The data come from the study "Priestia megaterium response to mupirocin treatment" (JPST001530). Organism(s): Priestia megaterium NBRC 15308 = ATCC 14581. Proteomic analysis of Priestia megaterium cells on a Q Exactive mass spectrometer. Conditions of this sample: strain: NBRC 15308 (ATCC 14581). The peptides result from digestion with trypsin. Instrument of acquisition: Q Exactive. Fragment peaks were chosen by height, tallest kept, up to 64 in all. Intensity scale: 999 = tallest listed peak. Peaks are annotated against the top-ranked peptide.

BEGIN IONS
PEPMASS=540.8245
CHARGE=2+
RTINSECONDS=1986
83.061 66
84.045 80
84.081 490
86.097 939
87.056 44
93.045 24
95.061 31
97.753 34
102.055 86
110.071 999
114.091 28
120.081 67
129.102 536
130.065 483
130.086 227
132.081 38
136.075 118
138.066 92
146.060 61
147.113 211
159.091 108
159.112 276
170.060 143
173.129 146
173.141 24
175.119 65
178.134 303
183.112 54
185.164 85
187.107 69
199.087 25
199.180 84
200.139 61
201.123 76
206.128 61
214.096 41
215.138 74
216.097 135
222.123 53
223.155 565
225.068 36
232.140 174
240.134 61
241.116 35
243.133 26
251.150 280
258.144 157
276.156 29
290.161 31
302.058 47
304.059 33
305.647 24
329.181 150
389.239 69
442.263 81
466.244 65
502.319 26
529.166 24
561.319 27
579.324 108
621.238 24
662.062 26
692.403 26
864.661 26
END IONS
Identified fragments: 147.113 y1 +K | 276.156 y2 +E | 389.239 y3 +L | 502.319 y4 +I | 251.150 b2 +HI | 466.244 b4 +TN | 579.324 b5 +L | 290.161 b5(2+) | 692.403 b6 +I | 129.102 y1-H2O | 130.086 y1-NH3 | 258.144 y2-H2O | 561.319 b5-H2O | 223.155 a2 | 215.138 IT internal | 216.097 TN internal | 243.133 LE internal | 329.181 ITN internal | 442.263 ITNL internal | 84.045 immonium E-H2O | 84.081 immonium K-NH3 | 86.097 immonium L/I | 87.056 immonium N | 102.055 immonium E | 110.071 immonium H
Likeliest peptide: HITNLILEK (confidence 99%)
Modifications: none
Chemical formula: C49H85N13O14
Cleavages seen: 6 of 8
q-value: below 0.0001
Organism: Priestia megaterium
Neutral mass: 1079.634 Da
Order not fixed by the main ion series: H1-I2, T3-N4